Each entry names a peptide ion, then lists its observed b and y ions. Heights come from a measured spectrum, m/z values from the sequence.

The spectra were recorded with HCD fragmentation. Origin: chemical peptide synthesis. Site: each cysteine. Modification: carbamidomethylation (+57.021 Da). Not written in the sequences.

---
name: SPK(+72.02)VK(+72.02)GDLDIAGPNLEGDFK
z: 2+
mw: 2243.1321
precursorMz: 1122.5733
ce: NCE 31
mz: [1859.938, 1778.917, 1760.870, 1560.754, 1503.733, 1422.747, 1388.706, 1325.695, 1275.622, 1268.673, 1197.636, 1160.595, 1084.552, 1049.521, 1047.510, 976.473, 969.525, 930.473, 919.452, 880.939, 856.441, 825.441, 822.399, 741.414, 711.877, 708.356, 684.393, 595.272, 524.259, 484.277, 466.230, 409.208, 385.208, 294.181, 185.092, 147.113]
rel_int: [3, 26, 42, 207, 77, 3, 134, 46, 115, 61, 24, 13, 110, 135, 286, 412, 66, 28, 167, 42, 114, 13, 17, 91, 16, 141, 335, 181, 67, 795, 220, 72, 999, 235, 146, 315]
annotation: ["y17+", "b16+", "y16+", "y15+", "y14+", "b13+", "y13+", "b12+", "y12+", "b11+", "b10+", "y11+", "b9+", "b19++", "y10+", "y9+", "b8+", "y17++", "y8+", "y16++", "b7+", "b15++", "y7+", "b6+", "b13++", "y6+", "b5+", "y5+", "y10++", "b4+", "y4+", "y3+", "b3+", "y2+", "b2+", "y1+"]

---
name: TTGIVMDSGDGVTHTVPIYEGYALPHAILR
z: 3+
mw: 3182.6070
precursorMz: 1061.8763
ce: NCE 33
mz: [1612.885, 1472.669, 1402.748, 1239.684, 1110.642, 819.520, 706.436, 472.277, 373.208, 353.722, 260.124, 203.103, 175.119]
rel_int: [897, 323, 516, 324, 303, 522, 968, 215, 483, 193, 999, 183, 424]
annotation: ["y14+", "b15+", "y12+", "y11+", "y10+", "y7+", "y6+", "b5+", "b4+", "y6++", "b3+", "b2+", "y1+"]

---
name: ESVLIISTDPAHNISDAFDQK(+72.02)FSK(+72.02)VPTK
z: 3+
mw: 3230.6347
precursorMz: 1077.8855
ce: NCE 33
mz: [1741.864, 1321.700, 1137.574, 1055.562, 1053.529, 878.498, 731.430, 644.398, 542.318, 444.282, 429.234, 345.213, 316.150, 248.160, 217.082, 147.113]
rel_int: [38, 44, 99, 74, 40, 145, 155, 58, 85, 169, 263, 999, 453, 196, 147, 248]
annotation: ["y14+", "y10+", "y19++", "b10+", "y17++", "y7+", "y6+", "y5+", "b5+", "y4+", "b4+", "y3+", "b3+", "y2+", "b2+", "y1+"]

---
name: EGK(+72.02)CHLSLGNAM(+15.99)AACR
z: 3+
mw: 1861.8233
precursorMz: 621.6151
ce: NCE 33
mz: [1179.561, 1054.499, 979.445, 866.361, 695.296, 490.226, 477.224, 433.684, 387.187, 348.152, 312.633, 187.071, 175.119]
rel_int: [75, 215, 76, 245, 279, 44, 55, 54, 258, 80, 65, 63, 999]
annotation: ["y11+", "b9+", "y9+", "y8+", "y6+", "y9++", "y4+", "y8++", "b3+", "y6++", "y5++", "b2+", "y1+"]

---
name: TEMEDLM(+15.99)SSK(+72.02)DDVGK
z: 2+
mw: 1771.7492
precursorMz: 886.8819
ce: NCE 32
mz: [1542.666, 1411.626, 1282.583, 1167.556, 1054.472, 907.437, 866.327, 820.405, 733.373, 719.292, 706.316, 606.208, 533.257, 491.181, 418.230, 362.138, 303.203, 231.098, 204.134, 147.113]
rel_int: [8, 32, 299, 93, 376, 564, 23, 189, 122, 6, 14, 112, 265, 20, 210, 205, 164, 999, 401, 229]
annotation: ["y13+", "y12+", "y11+", "y10+", "y9+", "y8+", "b7+", "y7+", "y6+", "b6+", "y12++", "b5+", "y5+", "b4+", "y4+", "b3+", "y3+", "b2+", "y2+", "y1+"]

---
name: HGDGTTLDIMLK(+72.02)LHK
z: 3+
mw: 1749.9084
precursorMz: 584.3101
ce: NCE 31
mz: [1354.667, 1182.692, 1069.607, 1041.467, 954.581, 910.427, 841.496, 802.909, 797.342, 710.456, 682.315, 597.372, 591.849, 577.779, 569.231, 535.307, 521.237, 477.794, 468.184, 421.252, 399.175, 397.256, 367.136, 355.732, 341.661, 310.115, 299.190, 285.119, 284.172, 195.088, 184.072, 147.113]
rel_int: [39, 9, 316, 93, 132, 207, 551, 7, 999, 533, 176, 204, 18, 19, 593, 24, 17, 145, 113, 74, 137, 170, 5, 95, 17, 70, 29, 60, 504, 302, 16, 993]
annotation: ["b12+", "y9+", "y8+", "b10+", "y7+", "b9+", "y6+", "b14++", "b8+", "y5+", "b7+", "y4+", "y9++", "b11++", "b6+", "y8++", "b10++", "y7++", "b5+", "y6++", "b8++", "y3+", "b4+", "y5++", "b7++", "b3+", "y4++", "b6++", "y2+", "b2+", "b4++", "y1+"]

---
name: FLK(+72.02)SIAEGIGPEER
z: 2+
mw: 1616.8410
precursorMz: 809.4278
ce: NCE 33
mz: [1357.696, 1157.580, 1070.548, 957.464, 886.427, 757.384, 735.894, 700.362, 587.278, 548.308, 530.257, 461.276, 433.204, 304.162, 261.160, 175.119]
rel_int: [301, 999, 330, 923, 349, 618, 10, 94, 494, 85, 107, 316, 15, 152, 100, 251]
annotation: ["y12+", "y11+", "y10+", "y9+", "y8+", "y7+", "y13++", "y6+", "y5+", "b4+", "y4+", "b3+", "y3+", "y2+", "b2+", "y1+"]